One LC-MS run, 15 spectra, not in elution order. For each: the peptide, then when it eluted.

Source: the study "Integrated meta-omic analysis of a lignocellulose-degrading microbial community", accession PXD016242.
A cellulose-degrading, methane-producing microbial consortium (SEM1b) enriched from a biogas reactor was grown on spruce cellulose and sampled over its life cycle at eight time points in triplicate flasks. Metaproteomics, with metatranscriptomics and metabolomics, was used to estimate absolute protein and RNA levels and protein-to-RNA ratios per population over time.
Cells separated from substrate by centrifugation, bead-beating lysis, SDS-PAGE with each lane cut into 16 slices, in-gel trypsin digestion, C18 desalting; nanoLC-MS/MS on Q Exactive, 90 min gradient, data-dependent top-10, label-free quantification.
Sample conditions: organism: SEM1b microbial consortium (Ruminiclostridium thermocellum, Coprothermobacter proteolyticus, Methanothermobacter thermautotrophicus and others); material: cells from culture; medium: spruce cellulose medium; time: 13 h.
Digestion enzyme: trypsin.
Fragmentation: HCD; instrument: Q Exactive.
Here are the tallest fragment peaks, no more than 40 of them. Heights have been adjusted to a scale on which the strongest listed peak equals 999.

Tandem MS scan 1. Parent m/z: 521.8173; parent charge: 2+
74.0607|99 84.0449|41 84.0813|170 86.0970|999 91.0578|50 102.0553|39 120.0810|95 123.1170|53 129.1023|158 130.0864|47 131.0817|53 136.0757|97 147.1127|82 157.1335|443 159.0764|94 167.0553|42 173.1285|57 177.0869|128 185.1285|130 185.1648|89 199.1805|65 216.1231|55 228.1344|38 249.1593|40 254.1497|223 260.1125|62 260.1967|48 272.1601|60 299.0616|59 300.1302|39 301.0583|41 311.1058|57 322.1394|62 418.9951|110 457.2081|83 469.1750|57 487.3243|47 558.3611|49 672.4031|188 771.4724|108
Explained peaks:
y(1): 147.1127
y(2): 260.1967
y(5): 487.3243
y(6): 558.3611
y(7): 672.4031
y(8): 771.4724
b(2): 159.0764
b(3): 272.1601
y(1)-H2O: 129.1023
y(1)-NH3: 130.0864
b(3)-H2O: 254.1497
a(2): 131.0817
int GGI: 228.1344
int NAGG: 300.1302
Imm-T: 74.0607
Imm-K-NH3: 84.0813
Imm-L/I: 86.0970
Possible peptides:
* GTLVNAGGIIK - 99%
Retention time: 21.4 min

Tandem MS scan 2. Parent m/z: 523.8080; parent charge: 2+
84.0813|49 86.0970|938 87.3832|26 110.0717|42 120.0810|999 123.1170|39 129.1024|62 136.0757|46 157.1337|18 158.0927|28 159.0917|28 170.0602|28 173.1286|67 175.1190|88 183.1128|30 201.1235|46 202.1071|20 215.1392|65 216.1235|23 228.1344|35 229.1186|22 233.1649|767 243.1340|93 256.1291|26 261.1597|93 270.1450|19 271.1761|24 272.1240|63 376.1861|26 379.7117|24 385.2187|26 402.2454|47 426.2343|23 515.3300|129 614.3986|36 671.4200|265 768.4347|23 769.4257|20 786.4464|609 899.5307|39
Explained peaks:
y(1): 175.1190
y(3): 402.2454
y(4): 515.3300
y(5): 614.3986
y(6): 671.4200
y(7): 786.4464
y(8): 899.5307
b(2): 261.1597
b(3): 376.1861
y(1)-NH3: 158.0927
y(2)-NH3: 271.1761
y(3)-NH3: 385.2187
y(7)-H2O: 768.4347
y(7)-NH3: 769.4257
a(2): 233.1649
int ID-CO: 201.1235
int IN: 228.1344
int ID: 229.1186
int DGV: 272.1240
Imm-L/I: 86.0970
Imm-F: 120.0810
Possible peptides:
* FIDGVINLR - 90%
Retention time: 32.0 min

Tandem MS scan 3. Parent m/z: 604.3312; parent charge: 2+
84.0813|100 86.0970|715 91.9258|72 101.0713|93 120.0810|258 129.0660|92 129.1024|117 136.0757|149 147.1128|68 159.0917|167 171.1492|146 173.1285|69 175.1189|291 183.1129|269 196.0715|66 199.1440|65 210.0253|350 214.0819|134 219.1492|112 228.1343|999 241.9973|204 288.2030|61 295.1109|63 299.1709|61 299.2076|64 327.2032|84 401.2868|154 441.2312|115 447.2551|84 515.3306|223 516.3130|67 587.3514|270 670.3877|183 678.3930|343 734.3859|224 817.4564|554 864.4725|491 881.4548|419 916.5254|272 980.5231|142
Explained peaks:
y(1): 175.1189
y(2): 288.2030
y(3): 401.2868
y(4): 516.3130
y(6): 734.3859
y(7): 881.4548
y(7)++: 441.2312
y(8): 980.5231
b(2): 129.0660
b(3): 228.1343
b(4): 327.2032
a(2): 101.0713
a(4): 299.2076
int VV-CO: 171.1492
int VV: 199.1440
Imm-L/I: 86.0970
Imm-F: 120.0810
Possible peptides:
* GAVVFMSDLIR - 99%
Retention time: 32.2 min

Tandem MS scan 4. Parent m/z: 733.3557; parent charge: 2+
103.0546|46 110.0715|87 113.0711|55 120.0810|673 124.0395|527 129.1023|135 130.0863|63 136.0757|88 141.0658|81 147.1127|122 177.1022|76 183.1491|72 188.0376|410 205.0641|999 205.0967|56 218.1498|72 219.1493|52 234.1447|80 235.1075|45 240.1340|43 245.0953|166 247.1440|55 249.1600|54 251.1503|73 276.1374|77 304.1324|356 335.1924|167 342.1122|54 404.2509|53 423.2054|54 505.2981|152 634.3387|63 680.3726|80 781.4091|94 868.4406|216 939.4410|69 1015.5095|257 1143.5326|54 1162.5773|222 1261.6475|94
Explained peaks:
y(1): 147.1127
y(2): 234.1447
y(3): 335.1924
y(5): 505.2981
y(6): 634.3387
y(7): 781.4091
y(8): 868.4406
y(9): 1015.5095
y(10): 1162.5773
y(11): 1261.6475
b(2): 205.0641
b(3): 304.1324
y(1)-H2O: 129.1023
y(1)-NH3: 130.0863
b(2)-CH4SO: 141.0658
b(3)-CH4SO: 240.1340
a(3): 276.1374
int VF-CO: 219.1493
int FS: 235.1075
int VF: 247.1440
Imm-F: 120.0810
Possible peptides:
* GM[+15.9949]VFFSFEGLTSK - 99%
Retention time: 43.5 min

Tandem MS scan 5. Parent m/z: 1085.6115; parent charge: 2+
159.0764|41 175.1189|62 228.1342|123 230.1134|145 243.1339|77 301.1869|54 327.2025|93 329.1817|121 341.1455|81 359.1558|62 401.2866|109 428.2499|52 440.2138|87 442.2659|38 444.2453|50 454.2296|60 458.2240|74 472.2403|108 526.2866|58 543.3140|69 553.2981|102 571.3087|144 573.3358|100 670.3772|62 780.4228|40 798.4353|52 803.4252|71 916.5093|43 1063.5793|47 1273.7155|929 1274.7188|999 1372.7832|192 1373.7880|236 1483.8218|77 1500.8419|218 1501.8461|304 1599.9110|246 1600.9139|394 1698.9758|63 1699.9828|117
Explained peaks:
y(1): 175.1189
y(3): 401.2866
y(5): 573.3358
y(7): 803.4252
y(8): 916.5093
y(9): 1063.5793
y(11): 1273.7155
y(12): 1372.7832
y(13): 1500.8419
y(14): 1599.9110
y(15): 1698.9758
b(2): 243.1339
b(5): 472.2403
b(6): 571.3087
b(7): 670.3772
b(8): 798.4353
y(13)-NH3: 1483.8218
b(5)-H2O: 454.2296
b(6)-H2O: 553.2981
b(8)-H2O: 780.4228
a(5): 444.2453
a(6): 543.3140
int TG: 159.0764
int VQ: 228.1342
int TGA: 230.1134
int VVQ: 327.2025
int TGAV: 329.1817
int ETGA: 359.1558
y(11) isotope: 1274.7188
y(12) isotope: 1373.7880
y(13) isotope: 1501.8461
y(14) isotope: 1600.9139
y(15) isotope: 1699.9828
Possible peptides:
* LETGAVVQVPLFITEGDIIR - 99%
Retention time: 57.5 min

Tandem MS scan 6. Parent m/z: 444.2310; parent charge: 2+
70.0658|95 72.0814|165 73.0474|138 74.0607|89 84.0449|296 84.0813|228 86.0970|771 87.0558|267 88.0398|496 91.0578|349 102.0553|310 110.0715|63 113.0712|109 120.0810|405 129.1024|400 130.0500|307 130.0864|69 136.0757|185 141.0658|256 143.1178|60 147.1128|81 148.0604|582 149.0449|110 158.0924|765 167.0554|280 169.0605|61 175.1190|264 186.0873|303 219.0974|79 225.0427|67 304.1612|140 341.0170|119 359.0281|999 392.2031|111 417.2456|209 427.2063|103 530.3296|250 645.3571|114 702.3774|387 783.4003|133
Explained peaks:
y(1): 175.1190
y(2): 304.1612
y(3): 417.2456
y(4): 530.3296
y(5): 645.3571
y(6): 702.3774
b(2): 186.0873
b(2)-NH3: 169.0605
a(1): 87.0558
a(2): 158.0924
Imm-E-H2O: 84.0449
Imm-L/I: 86.0970
Imm-D: 88.0398
Imm-E: 102.0553
Possible peptides:
* NAGDLIER - 90%
Retention time: 14.1 min

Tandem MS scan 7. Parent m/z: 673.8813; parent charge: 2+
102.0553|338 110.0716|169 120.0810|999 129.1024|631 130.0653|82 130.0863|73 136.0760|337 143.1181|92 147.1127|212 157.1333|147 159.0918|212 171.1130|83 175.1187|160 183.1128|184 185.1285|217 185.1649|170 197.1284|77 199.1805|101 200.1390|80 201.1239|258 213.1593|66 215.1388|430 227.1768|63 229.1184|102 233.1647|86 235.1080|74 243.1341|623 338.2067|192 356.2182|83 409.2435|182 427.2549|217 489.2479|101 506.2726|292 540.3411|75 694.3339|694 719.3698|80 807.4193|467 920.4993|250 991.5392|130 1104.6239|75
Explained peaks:
y(1): 175.1187
y(4): 506.2726
y(6): 694.3339
y(7): 807.4193
y(8): 920.4993
y(9): 991.5392
y(10): 1104.6239
b(2): 243.1341
b(3): 356.2182
b(4): 427.2549
b(5): 540.3411
y(4)-NH3: 489.2479
b(3)-H2O: 338.2067
b(4)-H2O: 409.2435
a(1): 102.0553
a(2): 215.1388
int LG-CO: 143.1181
int LA-CO: 157.1333
int LG: 171.1130
int LA: 185.1285
int LL-CO: 199.1805
int LL: 227.1768
int FS: 235.1080
Imm-F: 120.0810
Possible peptides:
* ELLALLGMPFSR - 99%
Retention time: 58.1 min

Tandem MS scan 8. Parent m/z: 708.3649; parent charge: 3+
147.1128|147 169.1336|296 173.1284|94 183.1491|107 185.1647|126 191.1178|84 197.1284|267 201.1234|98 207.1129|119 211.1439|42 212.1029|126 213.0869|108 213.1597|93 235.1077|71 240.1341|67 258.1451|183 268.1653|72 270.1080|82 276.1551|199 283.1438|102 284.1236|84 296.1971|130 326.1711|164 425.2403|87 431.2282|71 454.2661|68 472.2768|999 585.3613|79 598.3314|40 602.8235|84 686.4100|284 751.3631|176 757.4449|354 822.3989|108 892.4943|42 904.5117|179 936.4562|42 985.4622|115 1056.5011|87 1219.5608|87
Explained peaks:
y(1): 147.1128
y(2): 276.1551
y(4): 472.2768
y(5): 585.3613
y(6): 686.4100
y(7): 757.4449
y(8): 904.5117
b(2): 235.1077
b(4): 431.2282
b(10): 985.4622
b(11): 1056.5011
b(12): 1219.5608
y(2)-H2O: 258.1451
y(4)-H2O: 454.2661
a(2): 207.1129
int PV-CO: 169.1336
int IP-CO: 183.1491
int PV: 197.1284
int IP: 211.1439
int GGP: 212.1029
int PD: 213.0869
int APV: 268.1653
int GPD: 270.1080
int PDA: 284.1236
int PVV: 296.1971
int PVE: 326.1711
int PVVE: 425.2403
Possible peptides:
* YAPVVEGGPDAYFATIPVEK - 99%
Retention time: 42.5 min

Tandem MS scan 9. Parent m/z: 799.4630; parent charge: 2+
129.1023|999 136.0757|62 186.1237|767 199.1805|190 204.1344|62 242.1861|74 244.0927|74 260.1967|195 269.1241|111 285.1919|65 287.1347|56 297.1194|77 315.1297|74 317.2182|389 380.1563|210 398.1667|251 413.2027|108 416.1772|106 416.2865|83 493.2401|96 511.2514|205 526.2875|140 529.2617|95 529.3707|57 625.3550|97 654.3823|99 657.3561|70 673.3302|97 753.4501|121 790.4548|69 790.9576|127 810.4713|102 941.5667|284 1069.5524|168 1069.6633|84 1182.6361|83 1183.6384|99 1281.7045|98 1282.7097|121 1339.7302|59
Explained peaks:
y(2): 260.1967
y(3): 317.2182
y(4): 416.2865
y(5): 529.3707
y(9): 941.5667
y(10): 1069.6633
b(3): 244.0927
b(4): 315.1297
b(5): 416.1772
b(6): 529.2617
b(7): 657.3561
b(11): 1069.5524
b(12): 1182.6361
b(13): 1281.7045
y(2)-H2O: 242.1861
b(4)-H2O: 297.1194
b(5)-H2O: 398.1667
b(6)-H2O: 511.2514
a(4): 287.1347
p-H2O++: 790.4548
int GK: 186.1237
int VGK: 285.1919
int PSID: 413.2027
int PSIDL: 526.2875
int PSIDLV: 625.3550
p-H2O++ isotope: 790.9576
b(12) isotope: 1183.6384
b(13) isotope: 1282.7097
Possible peptides:
* EGGATLKPSIDLVGKI - 99%
Retention time: 29.7 min

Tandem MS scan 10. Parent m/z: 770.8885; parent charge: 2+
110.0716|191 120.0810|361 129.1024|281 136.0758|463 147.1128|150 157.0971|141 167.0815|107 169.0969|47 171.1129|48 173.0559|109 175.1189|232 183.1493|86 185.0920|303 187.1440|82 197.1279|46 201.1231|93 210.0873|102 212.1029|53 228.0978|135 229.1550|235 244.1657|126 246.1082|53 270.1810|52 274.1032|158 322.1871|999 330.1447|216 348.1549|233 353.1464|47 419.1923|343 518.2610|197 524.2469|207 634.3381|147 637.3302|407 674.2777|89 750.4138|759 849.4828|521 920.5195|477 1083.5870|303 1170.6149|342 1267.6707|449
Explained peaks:
y(1): 175.1189
y(2): 322.1871
y(4): 524.2469
y(5): 637.3302
y(6): 750.4138
y(7): 849.4828
y(8): 920.5195
y(9): 1083.5870
y(10): 1170.6149
y(11): 1267.6707
y(11)++: 634.3381
b(2): 173.0559
b(3): 274.1032
b(4)-H2O: 353.1464
b(7)-H2O: 674.2777
a(3): 246.1082
int PS-CO: 157.0971
int PS-H2O: 167.0815
int AV: 171.1129
int PS: 185.0920
int LS: 201.1231
int PSY-H2O: 330.1447
int PSY: 348.1549
int PSYA: 419.1923
int PSYAV: 518.2610
Imm-F: 120.0810
Imm-Y: 136.0758
Possible peptides:
* DGTPSYAVILSDFR - 99%
Retention time: 54.8 min

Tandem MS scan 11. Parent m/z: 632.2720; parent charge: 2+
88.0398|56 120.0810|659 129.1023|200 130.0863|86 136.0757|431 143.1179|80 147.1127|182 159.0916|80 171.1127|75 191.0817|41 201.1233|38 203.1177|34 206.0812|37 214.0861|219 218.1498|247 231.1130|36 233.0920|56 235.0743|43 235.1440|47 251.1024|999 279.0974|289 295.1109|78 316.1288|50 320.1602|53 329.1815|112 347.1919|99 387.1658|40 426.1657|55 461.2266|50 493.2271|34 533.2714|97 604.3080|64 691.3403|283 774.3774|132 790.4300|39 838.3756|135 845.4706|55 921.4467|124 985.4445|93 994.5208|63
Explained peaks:
y(1): 147.1127
y(2): 218.1498
y(3): 347.1919
y(4): 533.2714
y(5): 604.3080
y(6): 691.3403
y(7): 838.3756
y(8): 985.4445
y(8)++: 493.2271
b(2): 279.0974
b(3): 426.1657
y(1)-H2O: 129.1023
y(1)-NH3: 130.0863
y(2)-NH3: 201.1233
y(3)-H2O: 329.1815
y(7)-CH4SO: 774.3774
y(8)-CH4SO: 921.4467
y(8)-CH4SO++: 461.2266
a(1): 88.0398
a(2): 251.1024
int M[+15.9949]S: 235.0743
int FM[+15.9949]: 295.1109
int WE: 316.1288
int AWE: 387.1658
Imm-F: 120.0810
Imm-Y: 136.0757
Imm-W: 159.0916
Possible peptides:
* DYFM[+15.9949]SAWEAK - 99%
Retention time: 30.5 min

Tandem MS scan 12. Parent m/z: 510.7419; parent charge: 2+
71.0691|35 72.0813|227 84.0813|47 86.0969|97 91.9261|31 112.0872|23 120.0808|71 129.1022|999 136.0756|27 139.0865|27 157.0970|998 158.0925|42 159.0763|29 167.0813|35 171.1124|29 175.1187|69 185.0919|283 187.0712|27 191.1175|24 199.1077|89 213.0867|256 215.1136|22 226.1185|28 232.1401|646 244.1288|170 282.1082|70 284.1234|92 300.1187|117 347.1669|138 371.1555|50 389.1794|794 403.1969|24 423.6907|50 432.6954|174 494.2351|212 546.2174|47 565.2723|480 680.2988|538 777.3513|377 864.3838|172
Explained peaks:
y(1): 175.1187
y(2): 232.1401
y(3): 347.1669
y(4): 494.2351
y(5): 565.2723
y(6): 680.2988
y(7): 777.3513
y(7)++: 389.1794
y(8): 864.3838
y(8)++: 432.6954
b(2): 157.0970
b(3): 244.1288
y(1)-NH3: 158.0925
y(2)-NH3: 215.1136
y(8)-H2O++: 423.6907
b(2)-H2O: 139.0865
b(3)-H2O: 226.1185
a(2): 129.1022
int DA-CO: 159.0763
int SP-H2O: 167.0813
int SP: 185.0919
int DA: 187.0712
int PD: 213.0867
int SPD-H2O: 282.1082
int PDA: 284.1234
int SPD: 300.1187
int SPDA: 371.1555
int PDAFD: 546.2174
Imm-V: 72.0813
Imm-R-NH3: 112.0872
Imm-F: 120.0808
Possible peptides:
* GVSPDAFDGR - 99%
Retention time: 15.3 min

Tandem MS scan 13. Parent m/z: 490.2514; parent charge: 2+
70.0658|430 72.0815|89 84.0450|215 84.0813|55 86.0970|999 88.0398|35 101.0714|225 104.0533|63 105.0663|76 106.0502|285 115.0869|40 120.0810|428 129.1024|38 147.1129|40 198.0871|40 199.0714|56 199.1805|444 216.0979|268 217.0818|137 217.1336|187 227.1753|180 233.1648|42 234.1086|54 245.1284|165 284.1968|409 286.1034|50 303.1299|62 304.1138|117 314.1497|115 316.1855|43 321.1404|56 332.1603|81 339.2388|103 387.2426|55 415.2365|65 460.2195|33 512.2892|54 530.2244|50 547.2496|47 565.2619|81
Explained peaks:
y(1): 106.0502
y(2): 234.1086
y(3): 321.1404
y(5): 565.2619
b(2): 227.1753
b(3): 284.1968
b(4): 415.2365
b(5): 512.2892
y(1)-H2O: 88.0398
y(2)-H2O: 216.0979
y(2)-NH3: 217.0818
y(3)-H2O: 303.1299
y(3)-NH3: 304.1138
y(5)-H2O: 547.2496
a(2): 199.1805
a(4): 387.2426
int PF-CO: 217.1336
int PF: 245.1284
int PFS-H2O: 314.1497
int PFS: 332.1603
int PFSQ: 460.2195
Imm-P: 70.0658
Imm-Q-NH3: 84.0450
Imm-L/I: 86.0970
Imm-Q: 101.0714
Imm-M: 104.0533
Imm-F: 120.0810
Possible peptides:
* LLGMPFSQS - 99%
Retention time: 46.7 min

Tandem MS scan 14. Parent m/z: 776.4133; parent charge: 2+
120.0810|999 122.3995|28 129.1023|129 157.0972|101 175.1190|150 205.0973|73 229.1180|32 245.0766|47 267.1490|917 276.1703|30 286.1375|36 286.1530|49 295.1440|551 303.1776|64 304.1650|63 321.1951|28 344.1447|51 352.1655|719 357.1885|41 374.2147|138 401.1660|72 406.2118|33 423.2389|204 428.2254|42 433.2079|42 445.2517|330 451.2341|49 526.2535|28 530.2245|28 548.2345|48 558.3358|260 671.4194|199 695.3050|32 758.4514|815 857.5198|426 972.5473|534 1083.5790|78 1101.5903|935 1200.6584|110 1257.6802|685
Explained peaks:
y(1): 175.1190
y(2): 303.1776
y(3): 374.2147
y(4): 445.2517
y(5): 558.3358
y(6): 671.4194
y(7): 758.4514
y(8): 857.5198
y(9): 972.5473
y(10): 1101.5903
y(11): 1200.6584
y(12): 1257.6802
b(2): 295.1440
b(3): 352.1655
b(4): 451.2341
b(6): 695.3050
y(2)-NH3: 286.1530
y(3)-NH3: 357.1885
y(4)-NH3: 428.2254
y(10)-H2O: 1083.5790
a(2): 267.1490
a(4): 423.2389
int GV-CO: 129.1023
int GV: 157.0972
int FG: 205.0973
int VE: 229.1180
int ED: 245.0766
int GVE: 286.1375
int FGV: 304.1650
int VED: 344.1447
int GVED: 401.1660
int FGVE: 433.2079
Imm-F: 120.0810
Possible peptides:
* FFGVEDVSLIAAQR - 99%
Retention time: 46.9 min

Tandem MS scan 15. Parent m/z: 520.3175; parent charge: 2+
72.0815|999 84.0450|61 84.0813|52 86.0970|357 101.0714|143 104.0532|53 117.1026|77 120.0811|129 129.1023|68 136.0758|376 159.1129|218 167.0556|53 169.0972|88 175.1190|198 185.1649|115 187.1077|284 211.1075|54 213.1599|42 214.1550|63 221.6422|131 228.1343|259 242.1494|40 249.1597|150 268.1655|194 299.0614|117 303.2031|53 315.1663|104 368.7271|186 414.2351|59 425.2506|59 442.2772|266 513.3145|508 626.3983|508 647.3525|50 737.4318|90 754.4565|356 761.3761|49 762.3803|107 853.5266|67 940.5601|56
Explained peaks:
y(1): 175.1190
y(4): 442.2772
y(5): 513.3145
y(6): 626.3983
y(7): 754.4565
y(8): 853.5266
y(9): 940.5601
b(2): 187.1077
b(4): 414.2351
y(4)-NH3: 425.2506
y(7)-NH3: 737.4318
b(2)-H2O: 169.0972
b(3)-H2O: 268.1655
a(2): 159.1129
int QI-CO: 214.1550
int VQ: 228.1343
int QI: 242.1494
int SVQ: 315.1663
Imm-V: 72.0815
Imm-Q-NH3: 84.0450
Imm-L/I: 86.0970
Imm-Q: 101.0714
Possible peptides:
* VSVQIAPAVR - 99%
Retention time: 19.0 min